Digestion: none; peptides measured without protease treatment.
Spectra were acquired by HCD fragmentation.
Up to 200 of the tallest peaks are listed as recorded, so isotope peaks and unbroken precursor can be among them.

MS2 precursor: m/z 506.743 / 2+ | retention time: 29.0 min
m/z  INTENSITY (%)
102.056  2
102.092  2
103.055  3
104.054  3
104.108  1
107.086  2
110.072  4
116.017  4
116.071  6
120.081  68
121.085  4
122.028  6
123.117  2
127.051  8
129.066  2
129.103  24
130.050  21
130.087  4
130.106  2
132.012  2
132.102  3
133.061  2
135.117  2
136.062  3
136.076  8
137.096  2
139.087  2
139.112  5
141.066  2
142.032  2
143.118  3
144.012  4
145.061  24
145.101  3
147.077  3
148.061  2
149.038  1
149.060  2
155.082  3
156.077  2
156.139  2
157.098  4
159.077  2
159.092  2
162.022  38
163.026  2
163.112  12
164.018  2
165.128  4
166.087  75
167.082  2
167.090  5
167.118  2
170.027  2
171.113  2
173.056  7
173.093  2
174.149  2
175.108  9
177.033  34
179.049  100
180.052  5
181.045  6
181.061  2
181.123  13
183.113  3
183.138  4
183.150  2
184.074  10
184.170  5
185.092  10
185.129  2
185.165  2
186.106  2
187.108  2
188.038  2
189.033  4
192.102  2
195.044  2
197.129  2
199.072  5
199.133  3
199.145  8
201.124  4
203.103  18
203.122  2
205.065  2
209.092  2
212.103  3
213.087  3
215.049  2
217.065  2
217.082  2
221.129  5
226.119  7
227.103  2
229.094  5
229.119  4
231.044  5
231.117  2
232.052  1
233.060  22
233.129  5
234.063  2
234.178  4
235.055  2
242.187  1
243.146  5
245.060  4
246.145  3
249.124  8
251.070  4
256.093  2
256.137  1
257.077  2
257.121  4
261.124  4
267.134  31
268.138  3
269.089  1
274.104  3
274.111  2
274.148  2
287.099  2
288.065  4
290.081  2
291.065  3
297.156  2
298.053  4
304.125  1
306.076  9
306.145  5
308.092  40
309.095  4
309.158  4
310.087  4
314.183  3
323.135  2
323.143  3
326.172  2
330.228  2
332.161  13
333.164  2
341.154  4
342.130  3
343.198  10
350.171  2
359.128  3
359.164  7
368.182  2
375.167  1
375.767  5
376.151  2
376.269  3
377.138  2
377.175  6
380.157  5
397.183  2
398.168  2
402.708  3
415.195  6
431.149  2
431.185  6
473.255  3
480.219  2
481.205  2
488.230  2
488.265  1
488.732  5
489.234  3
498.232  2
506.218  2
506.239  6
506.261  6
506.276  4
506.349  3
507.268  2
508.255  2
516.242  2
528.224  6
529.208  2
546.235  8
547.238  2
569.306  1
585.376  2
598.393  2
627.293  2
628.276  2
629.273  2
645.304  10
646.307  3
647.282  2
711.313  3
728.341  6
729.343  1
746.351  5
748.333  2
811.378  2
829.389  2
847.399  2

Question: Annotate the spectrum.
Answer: {"166.087": "y1+ +F", "267.134": "y2+ +T", "368.182": "y3+ +T", "173.056": "b2+ +GD", "287.099": "b3+ +N", "415.195": "b4+ +K", "546.235": "b5+ +M", "645.304": "b6+ +V", "746.351": "b7+ +T", "847.399": "b8+ +T", "249.124": "y2-H2O+", "350.171": "y3-H2O+", "269.089": "b3-H2O+", "397.183": "b4-H2O+", "398.168": "b4-NH3+", "528.224": "b5-H2O+", "529.208": "b5-NH3+", "627.293": "b6-H2O+", "628.276": "b6-NH3+", "728.341": "b7-H2O+", "829.389": "b8-H2O+", "145.061": "a2+", "498.232": "precursor-NH3++", "473.255": "int(NKMV)", "104.054": "M immonium", "120.081": "F immonium", "121.085": "F immonium M+1", "167.090": "y1+ M+1", "268.138": "y2+ M+1", "547.238": "b5+ M+1", "646.307": "b6+ M+1", "729.343": "b7-H2O+ M+1"}

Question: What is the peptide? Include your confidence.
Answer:
#1 GDNKMVTTF [0.99]

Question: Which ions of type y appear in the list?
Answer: y1, y2 and y3.

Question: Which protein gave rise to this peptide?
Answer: Fatty acid-binding protein, liver (Fabp1, P12710), residues 87 to 95.

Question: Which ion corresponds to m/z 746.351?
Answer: m/z 746.351 is identified as b7+, representing the first 7 residues (GDNKMVT), charge 1+.

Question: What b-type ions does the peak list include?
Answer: b2, b3, b4, b5, b6, b7 and b8.